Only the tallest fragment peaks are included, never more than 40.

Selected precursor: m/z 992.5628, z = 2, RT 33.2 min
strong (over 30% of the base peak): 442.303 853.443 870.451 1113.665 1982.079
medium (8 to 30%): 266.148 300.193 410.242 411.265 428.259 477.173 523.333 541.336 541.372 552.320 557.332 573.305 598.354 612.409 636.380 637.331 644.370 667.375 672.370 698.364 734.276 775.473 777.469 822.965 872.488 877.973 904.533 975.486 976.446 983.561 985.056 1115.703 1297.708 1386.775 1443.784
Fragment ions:
410.242	b4-H2O+
442.303	y4+
541.336	b5+
541.372	y5+
557.332	y10++
573.305	int(PIQYA)
598.354	b6+
612.409	y6+
667.375	b7-H2O+
672.370	int(PIQYAV)
775.473	y7+
853.443	b8-H2O+
877.973	y16-NH3++
983.561	precursor-H2O++
1113.665	y10+
1386.775	y12+
1443.784	y13+
Peptide: VLQSLGSE[Carbamidomethyl]PIQYAVPVVK
Conf.: 0.40
Competing matches: other [0.60]
Precursor neutral mass: 1983.111 Da

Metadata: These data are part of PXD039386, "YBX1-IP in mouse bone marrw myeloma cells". The sample was prepared from Mus musculus. Conditions of this sample: material: bone marrow myeloma cells; treatment: immunoprecipitation with anti-YBX1 antibody; extract: YBX1 immunoprecipitate, in-gel trypsin digest. Enzyme: trypsin. Spectra were recorded on Q Exactive HF using CID fragmentation.